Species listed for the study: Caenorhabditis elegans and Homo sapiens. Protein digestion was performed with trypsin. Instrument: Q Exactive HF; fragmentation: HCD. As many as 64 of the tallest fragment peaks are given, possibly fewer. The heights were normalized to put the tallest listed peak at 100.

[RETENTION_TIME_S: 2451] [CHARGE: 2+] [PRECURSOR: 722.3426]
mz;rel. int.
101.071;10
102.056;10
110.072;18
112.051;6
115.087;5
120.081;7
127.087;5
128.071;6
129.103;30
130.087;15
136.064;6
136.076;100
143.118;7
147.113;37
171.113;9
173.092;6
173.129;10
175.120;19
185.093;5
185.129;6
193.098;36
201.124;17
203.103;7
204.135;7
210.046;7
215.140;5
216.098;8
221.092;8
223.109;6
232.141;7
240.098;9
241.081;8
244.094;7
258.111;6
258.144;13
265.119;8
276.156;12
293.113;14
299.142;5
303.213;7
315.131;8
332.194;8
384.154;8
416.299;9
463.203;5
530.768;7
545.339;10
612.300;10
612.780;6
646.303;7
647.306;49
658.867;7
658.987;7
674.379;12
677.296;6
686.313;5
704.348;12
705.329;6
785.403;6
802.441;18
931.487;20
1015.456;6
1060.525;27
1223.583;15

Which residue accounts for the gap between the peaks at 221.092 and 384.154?
The peaks are 163.062 apart, matching tyrosine (Y) with residue mass 163.063.

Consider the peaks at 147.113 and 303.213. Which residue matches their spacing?
Here the gap is 156.100, a match for arginine (R) with its residue mass of 156.101.

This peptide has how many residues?
11 amino acid residues.

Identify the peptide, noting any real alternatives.
GYYEEQEEIRK, probability 99%

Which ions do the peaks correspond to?
101.071 immonium Q; 102.056 immonium E; 129.103 y_1-H2O; 130.087 y_1-NH3; 136.076 immonium Y; 147.113 y_1; 193.098 a_2; 221.092 b_2; 265.119 int YE-CO; 293.113 int YE; 303.213 y_2; 384.154 b_3; 416.299 y_3; 530.768 y_8 2+; 545.339 y_4; 612.300 y_9 2+; 674.379 y_5; 785.403 y_6-NH3; 802.441 y_6; 931.487 y_7; 1060.525 y_8; 1223.583 y_9

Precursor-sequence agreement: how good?
Theoretical m/z = 722.3412, thus error = +2.0 ppm.

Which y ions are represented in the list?
y1, y2, y3, y4, y5, y6, y7, y8 and y9.